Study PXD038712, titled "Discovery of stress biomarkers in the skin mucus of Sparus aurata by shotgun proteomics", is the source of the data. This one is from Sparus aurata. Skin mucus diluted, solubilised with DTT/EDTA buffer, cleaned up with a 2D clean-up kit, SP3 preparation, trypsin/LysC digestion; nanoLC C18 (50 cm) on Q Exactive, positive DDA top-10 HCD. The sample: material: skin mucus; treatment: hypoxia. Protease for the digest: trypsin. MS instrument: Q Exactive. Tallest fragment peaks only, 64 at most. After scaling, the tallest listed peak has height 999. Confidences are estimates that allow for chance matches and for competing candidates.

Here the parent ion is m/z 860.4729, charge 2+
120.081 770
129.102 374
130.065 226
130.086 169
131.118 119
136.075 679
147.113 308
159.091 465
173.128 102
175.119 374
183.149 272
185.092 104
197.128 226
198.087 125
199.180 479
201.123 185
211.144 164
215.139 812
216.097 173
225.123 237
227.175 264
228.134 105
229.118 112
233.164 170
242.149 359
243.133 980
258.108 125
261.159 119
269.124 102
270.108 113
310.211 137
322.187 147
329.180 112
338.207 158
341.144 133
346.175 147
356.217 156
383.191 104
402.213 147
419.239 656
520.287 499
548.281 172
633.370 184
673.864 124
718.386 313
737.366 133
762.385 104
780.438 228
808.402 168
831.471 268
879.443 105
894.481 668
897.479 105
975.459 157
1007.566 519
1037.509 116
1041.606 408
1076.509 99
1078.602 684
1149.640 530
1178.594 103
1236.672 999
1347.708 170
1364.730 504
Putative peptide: ELIQSAAINFLTPFR
Match confidence: near certain, 99%
Mods: none | Chemical formula: C80H126N20O22 | Calculated mass: 1718.9356 Da | Error: -2.5 ppm | Matched intensity: 60% | Backbone bonds with an ion: 13 of 14 | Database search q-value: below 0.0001 | Protein's organism: Sparus aurata | Neutral mass: 1718.931 Da | Stretches of unproven order: E1-L2
Annotated peaks:
| m/z | ion |
|---|---|
| 175.12 | y1 +R |
| 322.19 | y2 +F |
| 419.24 | y3 +P |
| 520.29 | y4 +T |
| 633.37 | y5 +L |
| 780.44 | y6 +F |
| 894.48 | y7 +N |
| 1007.57 | y8 +I |
| 1078.60 | y9 +A |
| 1149.64 | y10 +A |
| 1236.67 | y11 +S |
| 1364.73 | y12 +Q |
| 243.13 | b2 +EL |
| 356.22 | b3 +I |
| 402.21 | y3-NH3 |
| 1347.71 | y12-NH3 |
| 673.86 | y12-H2O²⁺ |
| 225.12 | b2-H2O |
| 338.21 | b3-H2O |
| 215.14 | a2 |
| 198.09 | QS-H2O internal |
| 216.10 | QS internal |
| 228.13 | IN internal |
| 233.16 | FL-CO internal |
| 242.15 | IQ internal |
| 261.16 | FL internal |
| 329.18 | IQS internal |
| 346.18 | TPF internal |
| 120.08 | immonium F |
Likely also present: LIVEDDSLNHEYLPILGLPEFR (3+), giving b2 227.18, y4 548.28, y6 718.39, y7 831.47, y9 1041.61